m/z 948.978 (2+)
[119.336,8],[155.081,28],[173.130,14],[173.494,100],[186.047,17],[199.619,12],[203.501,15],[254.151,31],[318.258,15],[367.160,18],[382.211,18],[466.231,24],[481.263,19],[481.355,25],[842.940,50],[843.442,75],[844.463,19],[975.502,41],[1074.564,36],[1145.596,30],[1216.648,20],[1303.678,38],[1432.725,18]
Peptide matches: {"PDPGVQSAAVNVIC[Carboxymethyl]ELAR": "good, 90%"}
Cleavages seen: 8 of 17 | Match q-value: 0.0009 | Protein's organism: Homo sapiens
Fragment assignments:
155.081,internal-PG
254.151,internal-PGV
367.160,b4
382.211,internal-PGVQ
466.231,b5
842.940,y16 2+
843.442,y7-H2O
975.502,y8
1074.564,y9
1145.596,y10
1216.648,y11
1303.678,y12

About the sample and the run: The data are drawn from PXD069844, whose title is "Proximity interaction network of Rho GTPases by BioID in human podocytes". Species sampled: Homo sapiens. Conditions of this sample: material: immortalized podocytes, streptavidin pulldown. The proteins had been digested by trypsin. What were the spectra measured on? Orbitrap Fusion.